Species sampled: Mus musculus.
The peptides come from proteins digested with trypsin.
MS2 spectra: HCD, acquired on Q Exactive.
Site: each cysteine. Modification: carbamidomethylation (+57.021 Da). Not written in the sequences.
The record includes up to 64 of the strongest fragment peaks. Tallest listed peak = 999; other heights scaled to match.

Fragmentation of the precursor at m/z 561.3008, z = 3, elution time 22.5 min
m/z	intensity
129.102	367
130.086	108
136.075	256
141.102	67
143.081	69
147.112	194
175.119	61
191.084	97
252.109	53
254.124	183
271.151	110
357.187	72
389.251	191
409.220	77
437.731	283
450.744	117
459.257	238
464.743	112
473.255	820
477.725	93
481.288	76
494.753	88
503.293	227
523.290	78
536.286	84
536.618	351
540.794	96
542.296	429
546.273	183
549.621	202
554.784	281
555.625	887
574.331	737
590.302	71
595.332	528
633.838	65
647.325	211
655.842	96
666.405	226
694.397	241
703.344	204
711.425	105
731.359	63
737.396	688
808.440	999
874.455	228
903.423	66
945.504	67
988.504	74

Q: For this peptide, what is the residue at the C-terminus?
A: Residue: lysine (K).

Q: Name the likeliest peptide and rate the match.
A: NRPINVNHYANK[GG]K [confident, 99%]

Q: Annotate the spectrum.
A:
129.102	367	y1-H2O
130.086	108	y1-NH3
136.075	256	immonium Y
141.102	67	unassigned
143.081	69	unassigned
147.112	194	y1
175.119	61	unassigned
191.084	97	unassigned
252.109	53	int NH
254.124	183	b2-NH3
271.151	110	b2
357.187	72	int NK[GG]
389.251	191	y2
409.220	77	unassigned
437.731	283	y6++
450.744	117	unassigned
459.257	238	unassigned
464.743	112	b8-NH3++
473.255	820	b8++
477.725	93	unassigned
481.288	76	b4
494.753	88	y7++
503.293	227	y3
523.290	78	y12+++
536.286	84	unassigned
536.618	351	unassigned
540.794	96	unassigned
542.296	429	unassigned
546.273	183	b9-NH3++
549.621	202	unassigned
554.784	281	b9++
555.625	887	precursor-NH3+++
574.331	737	y4
590.302	71	b10++
595.332	528	b5
633.838	65	unassigned
647.325	211	b11++
655.842	96	unassigned
666.405	226	a6
694.397	241	b6
703.344	204	unassigned
711.425	105	unassigned
731.359	63	unassigned
737.396	688	y5
808.440	999	b7
874.455	228	y6
903.423	66	unassigned
945.504	67	b8
988.504	74	y7